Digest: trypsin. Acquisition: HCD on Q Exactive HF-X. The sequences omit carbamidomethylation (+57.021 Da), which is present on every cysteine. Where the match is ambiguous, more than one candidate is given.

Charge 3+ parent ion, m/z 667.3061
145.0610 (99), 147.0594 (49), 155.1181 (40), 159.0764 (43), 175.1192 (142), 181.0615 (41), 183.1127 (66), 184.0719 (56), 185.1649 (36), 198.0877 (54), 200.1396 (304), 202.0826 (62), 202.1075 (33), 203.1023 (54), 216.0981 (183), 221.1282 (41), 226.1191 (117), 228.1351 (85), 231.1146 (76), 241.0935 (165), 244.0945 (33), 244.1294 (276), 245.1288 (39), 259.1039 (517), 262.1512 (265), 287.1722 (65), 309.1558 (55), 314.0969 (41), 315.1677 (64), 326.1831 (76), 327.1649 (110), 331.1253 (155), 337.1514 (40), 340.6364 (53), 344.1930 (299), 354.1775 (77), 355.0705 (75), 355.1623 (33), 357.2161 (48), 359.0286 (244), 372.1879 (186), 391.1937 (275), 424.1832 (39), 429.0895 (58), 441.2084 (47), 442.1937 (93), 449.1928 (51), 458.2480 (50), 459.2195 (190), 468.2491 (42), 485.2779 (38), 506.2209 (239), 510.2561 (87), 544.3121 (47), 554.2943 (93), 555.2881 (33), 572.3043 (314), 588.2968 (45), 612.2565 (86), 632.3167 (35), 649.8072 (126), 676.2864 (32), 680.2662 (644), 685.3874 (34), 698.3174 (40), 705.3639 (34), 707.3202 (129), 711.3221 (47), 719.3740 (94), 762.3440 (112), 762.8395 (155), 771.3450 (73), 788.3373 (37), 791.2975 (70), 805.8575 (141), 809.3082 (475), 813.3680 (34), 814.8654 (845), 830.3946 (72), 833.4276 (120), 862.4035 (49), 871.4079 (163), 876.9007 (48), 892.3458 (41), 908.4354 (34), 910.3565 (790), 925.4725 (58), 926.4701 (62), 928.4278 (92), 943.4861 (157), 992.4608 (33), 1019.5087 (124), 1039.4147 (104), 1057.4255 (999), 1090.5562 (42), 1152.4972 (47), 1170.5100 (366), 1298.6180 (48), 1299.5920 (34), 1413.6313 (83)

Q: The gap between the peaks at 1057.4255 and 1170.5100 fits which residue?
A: They sit 113.0845 apart, and that matches leucine or isoleucine (L/I) (residue mass 113.0841).

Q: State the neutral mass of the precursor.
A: 1998.896 Da [(m/z − 1.00728) × 3].

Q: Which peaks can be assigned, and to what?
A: [(175.1192, "y1+ +R"), (262.1512, "y2+ +S"), (391.1937, "y3+ +E"), (680.2662, "y5+ +CD[Methyl]"), (340.6364, "y5++"), (809.3082, "y6+ +E"), (910.3565, "y7+ +T"), (1057.4255, "y8+ +F"), (1170.5100, "y9+ +I"), (649.8072, "y10++ +K"), (1413.6313, "y11+ +D"), (707.3202, "y11++"), (771.3450, "y12++ +Q"), (814.8654, "y13++ +S"), (871.4079, "y14++ +I"), (928.4278, "y15++ +N"), (145.0610, "b2+ +GS"), (259.1039, "b3+ +N"), (372.1879, "b4+ +I"), (459.2195, "b5+ +S"), (830.3946, "b8+ +QDK"), (943.4861, "b9+ +I"), (1090.5562, "b10+ +F"), (791.2975, "y6-H2O+"), (892.3458, "y7-H2O+"), (1039.4147, "y8-H2O+"), (1152.4972, "y9-H2O+"), (698.3174, "y11-H2O++"), (762.3440, "y12-H2O++"), (762.8395, "y12-NH3++"), (805.8575, "y13-H2O++"), (862.4035, "y14-H2O++"), (241.0935, "b3-H2O+"), (354.1775, "b4-H2O+"), (355.1623, "b4-NH3+"), (441.2084, "b5-H2O+"), (442.1937, "b5-NH3+"), (813.3680, "b8-NH3+"), (925.4725, "b9-H2O+"), (344.1930, "a4+"), (184.0719, "int(SN-H2O)"), (198.0877, "int(SQ-H2O)"), (200.1396, "int(NI-CO)"), (202.0826, "int(SN)"), (216.0981, "int(SQ)"), (228.1351, "int(NI)"), (244.0945, "int(QD)"), (244.1294, "int(DK)"), (315.1677, "int(SNI)"), (331.1253, "int(SQD)"), (357.2161, "int(DKI)"), (926.4701, "b9-H2O+ iso1")]

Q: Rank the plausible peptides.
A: GSNISQDKIFTECD[Methyl]ESR, probability 0.95

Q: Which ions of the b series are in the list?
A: b2, b3, b4, b5, b8, b9 and b10.

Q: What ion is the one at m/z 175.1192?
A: m/z 175.1192, ion y1+, the last residue (R), charge 1+.

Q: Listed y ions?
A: y1, y2, y3, y5, y6, y7, y8, y9, y10, y11, y12, y13, y14 and y15.